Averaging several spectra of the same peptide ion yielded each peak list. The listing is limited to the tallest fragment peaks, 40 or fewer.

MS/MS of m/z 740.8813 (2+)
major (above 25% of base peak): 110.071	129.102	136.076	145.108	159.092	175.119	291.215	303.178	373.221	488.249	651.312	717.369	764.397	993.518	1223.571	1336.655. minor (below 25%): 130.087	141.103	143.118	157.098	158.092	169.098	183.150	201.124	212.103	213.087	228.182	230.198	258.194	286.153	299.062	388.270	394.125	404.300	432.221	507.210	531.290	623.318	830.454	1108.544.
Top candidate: (+144.10)-IDDYLWVEQR, almost certain, 99%
Modifications: an iTRAQ 4-plex tag on the N-terminus; Chemical formula: C65[13C]3H101N16[15N]O20; Matched intensity: 68%; Bonds covered: 9 of 9
Ions assigned: 136.076 imm. Y; 145.108 intact tag; 158.092 y1-NH3; 159.092 imm. W; 175.119 y1; 230.198 a1; 258.194 b1; 286.153 y2-NH3; 303.178 y2; 373.221 b2; 394.125 internal-DDY; 432.221 y3; 488.249 b3; 507.210 internal-DDYL; 531.290 y4; 623.318 a4; 651.312 b4; 717.369 y5; 764.397 b5; 830.454 y6; 993.518 y7; 1108.544 y8; 1223.571 y9

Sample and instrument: Sample from Plasmodium falciparum. Fragmented by HCD.